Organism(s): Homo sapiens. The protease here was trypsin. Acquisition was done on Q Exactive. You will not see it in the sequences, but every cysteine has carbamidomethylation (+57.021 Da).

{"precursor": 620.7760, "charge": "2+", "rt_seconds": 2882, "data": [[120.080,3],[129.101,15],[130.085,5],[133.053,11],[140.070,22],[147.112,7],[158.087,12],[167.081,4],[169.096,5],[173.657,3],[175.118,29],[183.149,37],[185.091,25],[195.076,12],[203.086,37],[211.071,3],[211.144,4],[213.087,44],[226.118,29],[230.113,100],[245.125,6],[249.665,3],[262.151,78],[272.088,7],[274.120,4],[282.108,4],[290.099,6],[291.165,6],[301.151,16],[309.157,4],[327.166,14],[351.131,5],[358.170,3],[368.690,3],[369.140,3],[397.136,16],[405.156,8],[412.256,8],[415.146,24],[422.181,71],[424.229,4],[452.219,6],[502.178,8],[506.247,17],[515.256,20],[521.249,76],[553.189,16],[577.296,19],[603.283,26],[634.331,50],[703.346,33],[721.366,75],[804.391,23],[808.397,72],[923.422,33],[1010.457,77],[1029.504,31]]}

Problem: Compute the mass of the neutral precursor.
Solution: Neutral mass: 1239.537 Da; formula: (m/z − 1.00728) × 2.

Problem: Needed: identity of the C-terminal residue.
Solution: Arginine, R.

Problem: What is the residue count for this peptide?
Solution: The peptide is 11 residues long.

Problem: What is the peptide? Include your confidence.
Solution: ETSDSSLVCSR - 99%

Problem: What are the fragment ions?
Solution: 175.12 (y1) | 213.09 (b2-H2O) | 245.13 (y2-NH3) | 262.15 (y2) | 272.09 (internal-SDS-H2O) | 290.10 (internal-SDS) | 309.16 (y5-NH3^2+) | 405.16 (y3-NH3) | 415.15 (b4-H2O) | 422.18 (y3) | 502.18 (b5-H2O) | 521.25 (y4) | 634.33 (y5) | 721.37 (y6) | 808.40 (y7) | 923.42 (y8) | 1010.46 (y9)

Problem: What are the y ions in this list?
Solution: y1, y2, y3, y4, y5, y6, y7, y8 and y9.